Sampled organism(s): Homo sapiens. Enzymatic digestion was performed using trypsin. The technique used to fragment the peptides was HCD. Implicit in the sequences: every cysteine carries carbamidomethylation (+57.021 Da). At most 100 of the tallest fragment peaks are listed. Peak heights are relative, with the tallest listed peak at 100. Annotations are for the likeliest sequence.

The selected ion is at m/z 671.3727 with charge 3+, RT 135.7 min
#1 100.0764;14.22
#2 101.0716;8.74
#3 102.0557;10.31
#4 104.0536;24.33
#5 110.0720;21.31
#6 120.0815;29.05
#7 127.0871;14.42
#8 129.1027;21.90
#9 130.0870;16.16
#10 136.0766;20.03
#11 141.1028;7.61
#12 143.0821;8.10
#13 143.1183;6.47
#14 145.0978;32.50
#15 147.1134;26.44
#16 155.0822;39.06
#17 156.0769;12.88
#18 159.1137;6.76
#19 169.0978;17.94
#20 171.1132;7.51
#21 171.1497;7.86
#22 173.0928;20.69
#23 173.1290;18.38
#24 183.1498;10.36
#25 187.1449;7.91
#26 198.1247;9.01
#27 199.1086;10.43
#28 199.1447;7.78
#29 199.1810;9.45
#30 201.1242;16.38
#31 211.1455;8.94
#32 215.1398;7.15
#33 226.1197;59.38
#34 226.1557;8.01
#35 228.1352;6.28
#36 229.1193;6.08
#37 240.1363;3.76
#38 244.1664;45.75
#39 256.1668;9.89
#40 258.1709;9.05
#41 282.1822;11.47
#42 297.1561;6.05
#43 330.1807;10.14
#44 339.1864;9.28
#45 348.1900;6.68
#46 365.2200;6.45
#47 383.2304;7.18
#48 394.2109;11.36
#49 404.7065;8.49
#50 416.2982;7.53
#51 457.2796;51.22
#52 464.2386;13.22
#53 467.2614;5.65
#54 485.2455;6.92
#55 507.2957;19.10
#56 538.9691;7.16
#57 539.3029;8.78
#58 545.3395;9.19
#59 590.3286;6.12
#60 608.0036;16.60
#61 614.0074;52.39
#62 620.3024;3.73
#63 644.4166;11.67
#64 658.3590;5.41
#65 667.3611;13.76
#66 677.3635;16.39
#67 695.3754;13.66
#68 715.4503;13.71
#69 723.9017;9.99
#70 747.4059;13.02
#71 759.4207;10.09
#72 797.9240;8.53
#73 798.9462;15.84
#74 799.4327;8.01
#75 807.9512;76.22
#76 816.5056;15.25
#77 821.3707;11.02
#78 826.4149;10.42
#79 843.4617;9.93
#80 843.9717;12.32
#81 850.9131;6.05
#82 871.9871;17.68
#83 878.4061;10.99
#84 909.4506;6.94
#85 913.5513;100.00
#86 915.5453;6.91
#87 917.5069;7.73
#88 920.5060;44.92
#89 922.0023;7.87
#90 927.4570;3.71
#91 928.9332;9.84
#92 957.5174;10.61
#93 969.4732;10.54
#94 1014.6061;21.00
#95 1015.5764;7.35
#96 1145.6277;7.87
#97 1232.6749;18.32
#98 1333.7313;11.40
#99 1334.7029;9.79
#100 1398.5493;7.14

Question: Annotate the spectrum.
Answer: [(147.1134, "y1"), (416.2982, "y3"), (545.3395, "y4"), (644.4166, "y5"), (715.4503, "y6"), (816.5056, "y7"), (913.5513, "y8"), (457.2796, "y8 2+"), (1014.6061, "y9"), (1145.6277, "y10"), (1232.6749, "y11"), (1333.7313, "y12"), (667.3611, "y12 2+"), (723.9017, "y13 2+"), (759.4207, "y14 2+"), (807.9512, "y15 2+"), (843.4617, "y16 2+"), (871.9871, "y17 2+"), (920.5060, "y18 2+"), (614.0074, "y18 3+"), (173.0928, "b2"), (129.1027, "y1-H2O"), (130.0870, "y1-NH3"), (658.3590, "y12-H2O 2+"), (798.9462, "y15-H2O 2+"), (799.4327, "y15-NH3 2+"), (155.0822, "b2-H2O"), (145.0978, "a2"), (141.1028, "internal-AP-CO"), (143.1183, "internal-AV-CO"), (169.0978, "internal-AP"), (171.1132, "internal-AV"), (187.1449, "internal-LT-CO"), (199.1086, "internal-TP"), (201.1242, "internal-VE-CO"), (215.1398, "internal-LT"), (226.1197, "internal-PGA"), (229.1193, "internal-VE"), (240.1363, "internal-APA"), (282.1822, "internal-PAL"), (297.1561, "internal-GAPA"), (383.2304, "internal-PALT"), (394.2109, "internal-PGAPA"), (507.2957, "internal-PGAPAL"), (102.0557, "immonium E"), (104.0536, "immonium M")]

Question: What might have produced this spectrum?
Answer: {"ATPGAPALTSMTPTAVERLK": 0.99}